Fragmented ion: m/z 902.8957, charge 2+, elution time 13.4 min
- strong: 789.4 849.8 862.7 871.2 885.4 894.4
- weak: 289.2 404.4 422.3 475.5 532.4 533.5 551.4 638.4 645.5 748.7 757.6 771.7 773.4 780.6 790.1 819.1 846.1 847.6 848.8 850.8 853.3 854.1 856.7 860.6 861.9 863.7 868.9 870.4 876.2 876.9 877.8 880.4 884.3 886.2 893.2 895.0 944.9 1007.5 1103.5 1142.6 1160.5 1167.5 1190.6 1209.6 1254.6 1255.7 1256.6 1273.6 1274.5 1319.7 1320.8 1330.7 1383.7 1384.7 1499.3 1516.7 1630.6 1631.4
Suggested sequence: NIH(+57.02)ESC(+57.02)M(+15.99)SQIGWNR
Estimated confidence: 0.75
Other contenders: something else [0.25]
Observed mass: 1803.777 Da
Labelled peaks: 404.4 b3-H2O, 422.3 b3, 475.5 y3, 532.4 y4, 551.4 b4, 638.4 b5, 645.5 y5, 773.4 y6, 789.4 y12++, 846.1 y13++, 860.6 y7, 894.4 precursor-H2O++, 1007.5 y8, 1142.6 b9-H2O, 1160.5 b9, 1167.5 y9, 1254.6 y10, 1273.6 b10, 1274.5 b10 isotope, 1330.7 b11, 1383.7 y11, 1384.7 y11 isotope, 1516.7 b12

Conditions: Derived from Homo sapiens. Conditions of this sample: strain: HEK293T; material: Flag-immunopurified G6PD from cells; genotype: G6PD site-specific acetyl-lysine K408; extract: in-gel trypsin digest of G6PD band. Digestion was done with trypsin. Spectra were recorded on LTQ Orbitrap using CID fragmentation. Expect fragment mass errors of up to 0.5 m/z.